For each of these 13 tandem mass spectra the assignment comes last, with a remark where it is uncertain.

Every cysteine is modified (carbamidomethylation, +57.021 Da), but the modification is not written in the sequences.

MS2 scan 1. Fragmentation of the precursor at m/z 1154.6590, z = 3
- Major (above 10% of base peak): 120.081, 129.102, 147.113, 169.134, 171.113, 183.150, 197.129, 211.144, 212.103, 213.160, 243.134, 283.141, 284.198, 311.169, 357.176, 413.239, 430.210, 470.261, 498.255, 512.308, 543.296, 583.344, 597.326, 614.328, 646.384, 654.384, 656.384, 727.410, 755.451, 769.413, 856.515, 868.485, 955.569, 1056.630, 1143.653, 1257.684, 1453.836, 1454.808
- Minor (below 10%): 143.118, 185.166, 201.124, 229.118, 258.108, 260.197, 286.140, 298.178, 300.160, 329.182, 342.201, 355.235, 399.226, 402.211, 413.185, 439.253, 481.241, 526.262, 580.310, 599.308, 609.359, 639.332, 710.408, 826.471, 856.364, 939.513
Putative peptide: GLIEVAADVAPNAFILVISNPVNSTVPISAEVLK selected as M+1 (prob. 80%); alternatively GLIEVAADVAPN[Deamidated]AFILVISNPVNSTVPISAEVLK (prob. 10%); alternatively GLIEVAADVAPNAFILVISN[Deamidated]PVNSTVPISAEVLK (prob. 5%)
A deamidated peptide is hard to tell from a heavier isotope of the unmodified one.
Fragment annotation (best match): 147.113 = y1, 260.197 = y2, 646.384 = y6, 856.515 = y8, 955.569 = y9, 1056.630 = y10, 1143.653 = y11, 1453.836 = y14, 727.410 = y14 2+, 171.113 = b2, 284.198 = b3, 413.239 = b4, 512.308 = b5, 583.344 = b6, 654.384 = b7, 769.413 = b8, 868.485 = b9, 939.513 = b10, 129.102 = y1-H2O, 143.118 = a2, 169.134 = internal PV-CO, 183.150 = internal PI-CO, 185.166 = internal LV-CO, 197.129 = internal PV, 201.124 = internal IS, 211.144 = internal PI, 212.103 = internal PN, 213.160 = internal LV, 229.118 = internal EV, 243.134 = internal IE, 258.108 = internal AAD, 283.141 = internal APN, 286.140 = internal ADV, 298.178 = internal TVP, 311.169 = internal NPV, 342.201 = internal IEV, 357.176 = internal VAAD, 430.210 = internal PNAF, 498.255 = internal PISAE, 543.296 = internal PNAFI, 597.326 = internal PISAEV, 120.081 = immonium F

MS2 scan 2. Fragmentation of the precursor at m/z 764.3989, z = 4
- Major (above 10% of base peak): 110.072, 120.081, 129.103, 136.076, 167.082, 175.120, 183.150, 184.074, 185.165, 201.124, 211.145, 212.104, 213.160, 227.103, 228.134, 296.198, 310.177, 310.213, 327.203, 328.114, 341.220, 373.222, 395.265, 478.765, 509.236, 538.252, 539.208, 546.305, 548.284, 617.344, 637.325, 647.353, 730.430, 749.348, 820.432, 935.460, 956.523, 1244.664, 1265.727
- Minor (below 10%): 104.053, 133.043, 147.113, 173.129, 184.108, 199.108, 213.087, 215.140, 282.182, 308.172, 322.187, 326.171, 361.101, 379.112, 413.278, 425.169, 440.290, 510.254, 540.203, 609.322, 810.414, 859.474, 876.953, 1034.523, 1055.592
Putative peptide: VLLSICSM[Oxidation]LTDPNPDDPLVPEIAHVYK selected as M+2 (prob. 80%); alternatively VLLSICSM[Oxidation]LTDPN[Deamidated]PDDPLVPEIAHVYK selected as M+1 (prob. 5%)
A deamidated peptide is hard to tell from a heavier isotope of the unmodified one.
Fragment annotation (best match): 147.113 = y1, 310.177 = y2, 546.305 = y4, 617.344 = y5, 730.430 = y6, 859.474 = y7, 956.523 = y8, 478.765 = y8 2+, 1055.592 = y9, 1265.727 = y11, 213.160 = b2, 413.278 = b4, 129.103 = y1-H2O, 395.265 = b4-H2O, 185.165 = a2, 308.172 = internal AHV, 310.213 = internal PLV, 322.187 = internal IAH, 326.171 = internal DPL, 328.114 = internal PDD, 425.169 = internal PDDP, 538.252 = internal PDDPL, 539.208 = internal PNPDD, 548.284 = internal PEIAH, 637.325 = internal PDDPLV, 647.353 = internal PEIAHV, 104.053 = immonium M, 110.072 = immonium H, 133.043 = immonium C(cam), 136.076 = immonium Y

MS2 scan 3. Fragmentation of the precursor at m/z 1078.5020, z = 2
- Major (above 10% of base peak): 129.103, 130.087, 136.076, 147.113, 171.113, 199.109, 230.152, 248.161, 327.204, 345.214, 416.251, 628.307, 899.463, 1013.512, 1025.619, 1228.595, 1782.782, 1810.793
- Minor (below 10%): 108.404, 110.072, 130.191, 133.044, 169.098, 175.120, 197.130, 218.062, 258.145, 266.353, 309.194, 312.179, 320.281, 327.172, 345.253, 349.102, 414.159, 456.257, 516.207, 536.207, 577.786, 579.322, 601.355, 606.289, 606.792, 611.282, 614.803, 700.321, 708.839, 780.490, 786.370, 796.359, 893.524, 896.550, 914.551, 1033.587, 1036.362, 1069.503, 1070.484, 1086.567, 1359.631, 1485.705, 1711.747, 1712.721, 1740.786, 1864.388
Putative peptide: RIGEGDTGLNTGGMGCYAPTK selected as M+1 (prob. 99%)
Fragment annotation: 147.113 = y1, 248.161 = y2, 345.214 = y3, 416.251 = y4, 579.322 = y5, 796.359 = y7, 456.257 = b4, 628.307 = b6, 786.370 = b8, 899.463 = b9, 1013.512 = b10, 1228.595 = b13, 614.803 = b13 2+, 1359.631 = b14, 708.839 = b15 2+, 1810.793 = b18, 129.103 = y1-H2O, 130.087 = y1-NH3, 230.152 = y2-H2O, 327.204 = y3-H2O, 611.282 = b6-NH3, 577.786 = b12-NH3 2+, 606.289 = b13-NH3 2+, 700.321 = b15-NH3 2+, 1069.503 = precursor-NH3 2+, 169.098 = internal AP, 171.113 = internal IG, 199.109 = internal PT, 218.062 = internal GC, 349.102 = internal MGC, 133.044 = immonium C(cam), 136.076 = immonium Y, 606.792 = b13-NH3 2+ 13C

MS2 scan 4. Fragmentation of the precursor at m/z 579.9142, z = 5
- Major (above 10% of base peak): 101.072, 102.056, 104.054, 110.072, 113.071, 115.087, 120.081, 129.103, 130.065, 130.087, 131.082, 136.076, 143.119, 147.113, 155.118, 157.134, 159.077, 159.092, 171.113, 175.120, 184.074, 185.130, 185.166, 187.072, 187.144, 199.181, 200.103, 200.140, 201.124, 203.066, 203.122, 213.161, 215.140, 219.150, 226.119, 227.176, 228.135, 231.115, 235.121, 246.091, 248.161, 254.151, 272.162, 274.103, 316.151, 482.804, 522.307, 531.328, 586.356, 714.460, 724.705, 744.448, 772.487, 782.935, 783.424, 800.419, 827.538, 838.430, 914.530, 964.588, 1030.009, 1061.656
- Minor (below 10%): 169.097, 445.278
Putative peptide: GTIVM[Oxidation]NLLSDAAQSETWPHIKPQITK selected as M+1 (prob. 80%); alternatively GTIVM[Oxidation]N[Deamidated]LLSDAAQSETWPHIKPQITK (prob. 5%)
A deamidated peptide is hard to tell from a heavier isotope of the unmodified one.
Fragment annotation (best match): 147.113 = y1, 248.161 = y2, 586.356 = y5, 714.460 = y6, 827.538 = y7, 964.588 = y8, 482.804 = y8 2+, 1061.656 = y9, 531.328 = y9 2+, 782.935 = y13 2+, 159.077 = b2, 272.162 = b3, 129.103 = y1-H2O, 130.087 = y1-NH3, 254.151 = b3-H2O, 131.082 = a2, 274.103 = internal SDA, 316.151 = internal LSD, 101.072 = immonium Q, 102.056 = immonium E, 104.054 = immonium M, 110.072 = immonium H, 159.092 = immonium W

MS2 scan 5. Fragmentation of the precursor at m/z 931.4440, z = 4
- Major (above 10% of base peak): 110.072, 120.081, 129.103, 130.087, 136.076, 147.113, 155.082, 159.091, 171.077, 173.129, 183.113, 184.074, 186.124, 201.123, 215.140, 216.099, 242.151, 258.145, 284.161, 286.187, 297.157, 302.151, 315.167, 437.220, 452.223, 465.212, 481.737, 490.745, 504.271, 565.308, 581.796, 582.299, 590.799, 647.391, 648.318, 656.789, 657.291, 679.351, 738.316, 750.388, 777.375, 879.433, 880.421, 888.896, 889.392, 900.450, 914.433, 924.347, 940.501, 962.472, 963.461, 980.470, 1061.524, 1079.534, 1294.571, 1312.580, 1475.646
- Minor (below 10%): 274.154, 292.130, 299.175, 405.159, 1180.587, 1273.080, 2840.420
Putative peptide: NTVHINAETVTNVTSTDFPGFYPGEDHSWDIEK selected as M+2 (prob. 75%); alternatively NTVHINAETVTN[Deamidated]VTSTDFPGFYPGEDHSWDIEK selected as M+1 (prob. 10%)
A deamidated peptide is hard to tell from a heavier isotope of the unmodified one.
Fragment annotation (best match): 147.113 = y1, 504.271 = y4, 777.375 = y6, 914.433 = y7, 1312.580 = y11, 656.789 = y11 2+, 1475.646 = y12, 738.316 = y12 2+, 888.896 = y15 2+, 216.099 = b2, 315.167 = b3, 452.223 = b4, 565.308 = b5, 679.351 = b6, 750.388 = b7, 879.433 = b8, 980.470 = b9, 490.745 = b9 2+, 1079.534 = b10, 1180.587 = b11, 590.799 = b11 2+, 129.103 = y1-H2O, 130.087 = y1-NH3, 258.145 = y2-H2O, 1294.571 = y11-H2O, 297.157 = b3-H2O, 274.154 = b5-H2O 2+, 962.472 = b9-H2O, 963.461 = b9-NH3, 481.737 = b9-H2O 2+, 1061.524 = b10-H2O, 581.796 = b11-H2O 2+, 582.299 = b11-NH3 2+, 1273.080 = b24-H2O 2+, 155.082 = internal PG, 173.129 = internal TV-CO, 183.113 = internal TV-H2O, 201.123 = internal TV, 302.151 = internal FPG, 405.159 = internal TSTD, 465.212 = internal PGFY, 110.072 = immonium H, 120.081 = immonium F, 136.076 = immonium Y, 159.091 = immonium W, 657.291 = y11 2+ 13C, 889.392 = y15 2+ 13C

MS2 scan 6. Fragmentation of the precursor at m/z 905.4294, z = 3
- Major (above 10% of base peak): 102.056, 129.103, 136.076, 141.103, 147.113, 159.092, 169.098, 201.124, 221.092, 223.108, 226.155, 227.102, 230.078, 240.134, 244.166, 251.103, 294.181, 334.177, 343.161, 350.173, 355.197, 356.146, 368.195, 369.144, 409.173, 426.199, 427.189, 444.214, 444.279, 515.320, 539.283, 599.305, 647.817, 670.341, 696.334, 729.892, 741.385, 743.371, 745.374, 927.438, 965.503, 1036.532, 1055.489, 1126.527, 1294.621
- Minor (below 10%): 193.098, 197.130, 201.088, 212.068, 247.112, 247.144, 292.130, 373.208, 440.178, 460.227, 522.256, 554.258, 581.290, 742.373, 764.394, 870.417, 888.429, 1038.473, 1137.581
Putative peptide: DNLTLWTSSEAEAPAAQGEAAPEEPK selected as M+2 (prob. 99%)
Fragment annotation: 147.113 = y1, 244.166 = y2, 373.208 = y3, 599.305 = y5, 670.341 = y6, 741.385 = y7, 870.417 = y8, 927.438 = y9, 1055.489 = y10, 1126.527 = y11, 1294.621 = y13, 647.817 = y13 2+, 230.078 = b2, 343.161 = b3, 444.214 = b4, 743.371 = b6, 129.103 = y1-H2O, 226.155 = y2-H2O, 355.197 = y3-H2O, 581.290 = y5-H2O, 1038.473 = y10-NH3, 212.068 = b2-H2O, 426.199 = b4-H2O, 427.189 = b4-NH3, 539.283 = b5-H2O, 141.103 = internal AP-CO, 169.098 = internal AP, 201.088 = internal EA, 227.102 = internal PE, 240.134 = internal APA, 356.146 = internal PEE, 368.195 = internal PAAQ, 554.258 = internal PAAQGE, 102.056 = immonium E, 159.092 = immonium W

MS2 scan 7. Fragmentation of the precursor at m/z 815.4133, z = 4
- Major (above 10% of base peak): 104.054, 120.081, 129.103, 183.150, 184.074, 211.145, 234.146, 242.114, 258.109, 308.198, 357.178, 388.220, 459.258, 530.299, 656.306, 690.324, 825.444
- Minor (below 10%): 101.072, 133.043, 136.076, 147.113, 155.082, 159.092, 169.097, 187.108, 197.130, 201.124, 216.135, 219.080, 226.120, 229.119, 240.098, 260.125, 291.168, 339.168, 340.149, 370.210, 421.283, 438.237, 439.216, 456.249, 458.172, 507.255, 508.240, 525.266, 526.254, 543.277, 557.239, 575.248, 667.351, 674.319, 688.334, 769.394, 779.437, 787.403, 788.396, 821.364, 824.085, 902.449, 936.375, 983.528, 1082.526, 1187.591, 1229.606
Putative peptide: QEVVSMIPPLLMDLRPGMTVLDMCAAPGSK selected as M+2 (prob. 99%)
Fragment annotation: 147.113 = y1, 234.146 = y2, 291.168 = y3, 388.220 = y4, 459.258 = y5, 530.299 = y6, 690.324 = y7, 821.364 = y8, 902.449 = y17 2+, 824.085 = y23 3+, 258.109 = b2, 357.178 = b3, 456.249 = b4, 543.277 = b5, 674.319 = b6, 787.403 = b7, 129.103 = y1-H2O, 216.135 = y2-H2O, 370.210 = y4-H2O, 240.098 = b2-H2O, 339.168 = b3-H2O, 340.149 = b3-NH3, 438.237 = b4-H2O, 439.216 = b4-NH3, 525.266 = b5-H2O, 526.254 = b5-NH3, 656.306 = b6-H2O, 769.394 = b7-H2O, 101.072 = a1, 155.082 = internal PG, 169.097 = internal AP, 183.150 = internal IP-CO, 187.108 = internal VS, 201.124 = internal TV, 211.145 = internal IP, 219.080 = internal SM, 226.120 = internal APG, 229.119 = internal EV, 242.114 = internal PGS, 308.198 = internal IPP, 421.283 = internal IPPL, 667.351 = internal PPLLMD, 104.054 = immonium M, 133.043 = immonium C(cam)

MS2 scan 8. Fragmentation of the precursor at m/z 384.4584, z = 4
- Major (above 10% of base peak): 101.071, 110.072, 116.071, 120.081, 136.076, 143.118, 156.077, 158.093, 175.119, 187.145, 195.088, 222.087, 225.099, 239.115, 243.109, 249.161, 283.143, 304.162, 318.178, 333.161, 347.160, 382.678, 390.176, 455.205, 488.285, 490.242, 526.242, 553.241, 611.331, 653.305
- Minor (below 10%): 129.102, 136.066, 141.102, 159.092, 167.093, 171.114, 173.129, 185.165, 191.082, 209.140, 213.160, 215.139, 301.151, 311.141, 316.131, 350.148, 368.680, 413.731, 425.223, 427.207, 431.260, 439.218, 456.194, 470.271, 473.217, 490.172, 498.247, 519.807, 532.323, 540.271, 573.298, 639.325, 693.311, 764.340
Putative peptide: THPYGHAIVAGIE[Methyl]R (prob. 90%)
Fragment annotation: 175.119 = y1, 318.178 = y2, 431.260 = y3, 488.285 = y4, 239.115 = b2, 693.311 = b6, 347.160 = b6 2+, 764.340 = b7, 382.678 = b7 2+, 439.218 = b8 2+, 158.093 = y1-NH3, 301.151 = y2-NH3, 470.271 = y4-H2O, 455.205 = internal HPYG, 526.242 = internal PYGHA, 639.325 = internal PYGHAI, 110.072 = immonium H, 136.076 = immonium Y

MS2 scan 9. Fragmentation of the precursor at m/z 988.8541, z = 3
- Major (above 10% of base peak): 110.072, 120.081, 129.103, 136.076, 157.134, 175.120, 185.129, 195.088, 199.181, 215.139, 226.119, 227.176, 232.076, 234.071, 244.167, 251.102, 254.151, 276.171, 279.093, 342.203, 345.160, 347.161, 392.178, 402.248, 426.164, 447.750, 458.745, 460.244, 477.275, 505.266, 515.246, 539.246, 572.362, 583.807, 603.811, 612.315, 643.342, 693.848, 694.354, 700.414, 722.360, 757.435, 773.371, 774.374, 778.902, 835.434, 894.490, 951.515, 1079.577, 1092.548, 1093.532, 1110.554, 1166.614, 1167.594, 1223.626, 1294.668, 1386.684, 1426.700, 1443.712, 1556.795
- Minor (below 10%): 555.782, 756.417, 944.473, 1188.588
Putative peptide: LLDYFKNDTLALIGYGSQGHGQGLNLR selected as M+1 (prob. 99%)
Fragment annotation: 175.120 = y1, 402.248 = y3, 572.362 = y5, 700.414 = y6, 757.435 = y7, 894.490 = y8, 447.750 = y8 2+, 951.515 = y9, 1079.577 = y10, 1166.614 = y11, 583.807 = y11 2+, 1386.684 = y13, 693.848 = y13 2+, 1443.712 = y14, 722.360 = y14 2+, 1556.795 = y15, 778.902 = y15 2+, 835.434 = y16 2+, 1092.548 = y21 2+, 227.176 = b2, 342.203 = b3, 505.266 = b4, 1110.554 = b9, 555.782 = b9 2+, 1223.626 = b10, 612.315 = b10 2+, 1294.668 = b11, 1426.700 = y14-NH3, 1093.532 = b9-NH3, 603.811 = b10-NH3 2+, 199.181 = a2, 477.275 = a4, 157.134 = internal LA-CO, 185.129 = internal LA, 195.088 = internal GH, 215.139 = internal TL, 276.171 = internal FK, 426.164 = internal DYF, 110.072 = immonium H, 120.081 = immonium F, 136.076 = immonium Y, 694.354 = y13 2+ 13C

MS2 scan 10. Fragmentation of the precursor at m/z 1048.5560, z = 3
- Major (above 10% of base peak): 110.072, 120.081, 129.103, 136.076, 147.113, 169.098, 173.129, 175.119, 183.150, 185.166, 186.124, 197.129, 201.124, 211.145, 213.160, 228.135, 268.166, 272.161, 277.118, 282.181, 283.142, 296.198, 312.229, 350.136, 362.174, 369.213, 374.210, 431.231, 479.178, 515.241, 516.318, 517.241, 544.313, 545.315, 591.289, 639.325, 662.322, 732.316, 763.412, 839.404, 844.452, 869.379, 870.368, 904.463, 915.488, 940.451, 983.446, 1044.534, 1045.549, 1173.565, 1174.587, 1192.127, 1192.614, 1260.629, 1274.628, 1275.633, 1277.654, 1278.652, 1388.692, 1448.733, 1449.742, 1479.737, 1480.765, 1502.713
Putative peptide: VIVFDGKPGIDAHAN[Deamidated]KPESLLTGCNTFLK selected as M+1 (prob. 70%); alternatively VIVFDGKPGIDAHANKPESLLTGCNTFLK selected as M+2 (prob. 15%)
A deamidated peptide is hard to tell from a heavier isotope of the unmodified one.
Fragment annotation (best match): 147.113 = y1, 839.404 = y7, 940.451 = y8, 1479.737 = y13, 1192.614 = y22 2+, 213.160 = b2, 312.229 = b3, 1045.549 = b20 2+, 129.103 = y1-H2O, 185.166 = a2, 268.166 = internal PGI, 272.161 = internal LTG, 362.174 = internal VFD, 591.289 = internal PGIDAH, 110.072 = immonium H, 120.081 = immonium F

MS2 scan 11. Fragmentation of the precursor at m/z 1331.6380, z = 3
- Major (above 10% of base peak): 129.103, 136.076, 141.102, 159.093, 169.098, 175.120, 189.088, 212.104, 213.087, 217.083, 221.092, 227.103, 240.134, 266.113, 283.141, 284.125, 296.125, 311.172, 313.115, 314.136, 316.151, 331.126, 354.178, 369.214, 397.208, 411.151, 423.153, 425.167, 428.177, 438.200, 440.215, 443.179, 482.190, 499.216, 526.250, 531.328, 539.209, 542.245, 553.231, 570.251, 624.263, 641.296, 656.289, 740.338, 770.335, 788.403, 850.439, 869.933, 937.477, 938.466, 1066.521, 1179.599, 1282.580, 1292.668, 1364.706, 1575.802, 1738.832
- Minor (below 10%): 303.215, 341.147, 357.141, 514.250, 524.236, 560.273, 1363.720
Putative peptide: SENPAAAEGGWLSDINPESEVVYPDALIESGFDEVKR selected as M+2 (prob. 90%); alternatively SENPAAAEGGWLSDIN[Deamidated]PESEVVYPDALIESGFDEVKR selected as M+1 (prob. 5%)
A deamidated peptide is hard to tell from a heavier isotope of the unmodified one.
Fragment annotation (best match): 175.120 = y1, 303.215 = y2, 531.328 = y4, 397.208 = y6 2+, 850.439 = y7, 937.477 = y8, 1066.521 = y9, 1179.599 = y10, 1292.668 = y11, 1363.720 = y12, 1575.802 = y14, 788.403 = y14 2+, 1738.832 = y15, 869.933 = y15 2+, 217.083 = b2, 331.126 = b3, 428.177 = b4, 499.216 = b5, 570.251 = b6, 641.296 = b7, 770.335 = b8, 313.115 = b3-H2O, 411.151 = b4-NH3, 482.190 = b5-NH3, 553.231 = b6-NH3, 624.263 = b7-NH3, 189.088 = a2, 141.102 = internal PA-CO, 169.098 = internal PA, 212.104 = internal NP, 213.087 = internal PD, 227.103 = internal PE, 240.134 = internal PAA, 283.141 = internal NPA, 284.125 = internal PDA, 296.125 = internal PES-H2O, 311.172 = internal PAAA, 314.136 = internal PES, 316.151 = internal LSD, 341.147 = internal ENP, 354.178 = internal NPAA, 440.215 = internal DINP, 443.179 = internal PESE, 542.245 = internal PESEV, 136.076 = immonium Y, 159.093 = immonium W

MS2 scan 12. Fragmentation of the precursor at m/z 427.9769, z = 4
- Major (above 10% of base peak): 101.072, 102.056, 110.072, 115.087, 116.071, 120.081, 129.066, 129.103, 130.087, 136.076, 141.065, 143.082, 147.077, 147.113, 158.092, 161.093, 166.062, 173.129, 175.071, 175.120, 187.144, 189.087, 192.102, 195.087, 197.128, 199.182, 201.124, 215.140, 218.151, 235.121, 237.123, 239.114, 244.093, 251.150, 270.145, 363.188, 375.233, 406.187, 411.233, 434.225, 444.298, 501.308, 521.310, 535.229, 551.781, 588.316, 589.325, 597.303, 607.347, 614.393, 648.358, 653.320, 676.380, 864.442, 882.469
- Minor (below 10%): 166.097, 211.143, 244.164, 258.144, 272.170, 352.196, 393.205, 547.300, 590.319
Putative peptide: TSSSLIHTPHTLASEK (prob. 99%)
Fragment annotation: 147.113 = y1, 363.188 = y3, 434.225 = y4, 648.358 = y6, 882.469 = y8, 189.087 = b2, 589.325 = b6, 129.103 = y1-H2O, 130.087 = y1-NH3, 258.144 = y2-H2O, 551.781 = y10-H2O 2+, 161.093 = a2, 352.196 = internal IHT, 102.056 = immonium E, 110.072 = immonium H

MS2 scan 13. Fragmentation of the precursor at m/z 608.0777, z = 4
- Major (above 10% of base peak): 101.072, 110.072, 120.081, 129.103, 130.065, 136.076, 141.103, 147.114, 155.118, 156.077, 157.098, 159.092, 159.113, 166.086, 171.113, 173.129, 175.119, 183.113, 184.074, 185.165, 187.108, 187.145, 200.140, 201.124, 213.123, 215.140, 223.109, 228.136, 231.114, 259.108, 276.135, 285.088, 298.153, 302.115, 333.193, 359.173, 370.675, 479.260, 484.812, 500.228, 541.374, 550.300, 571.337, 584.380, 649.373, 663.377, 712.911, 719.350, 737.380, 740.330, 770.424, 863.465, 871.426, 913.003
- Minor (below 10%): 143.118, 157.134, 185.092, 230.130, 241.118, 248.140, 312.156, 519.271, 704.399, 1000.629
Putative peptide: NIQFTVWDVGGQDKIRPLWR selected as M+1 (prob. 90%)
Fragment annotation: 175.119 = y1, 571.337 = y4, 484.812 = y7 2+, 663.377 = y11 2+, 712.911 = y12 2+, 770.424 = y13 2+, 863.465 = y14 2+, 913.003 = y15 2+, 228.136 = b2, 704.399 = y12-NH3 2+, 200.140 = a2, 101.072 = immonium Q, 120.081 = immonium F, 159.092 = immonium W

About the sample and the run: The sample was obtained from Neurospora crassa. The sample: strain: FGSC 2489; genotype: wild type; medium: Vogel's salts, pre-grown on 2% sucrose; treatment: cellobiose; dose: 0.5%; time: 2 minute. Digestion enzyme: trypsin. The mass spectrometer used for acquisition was Q Exactive.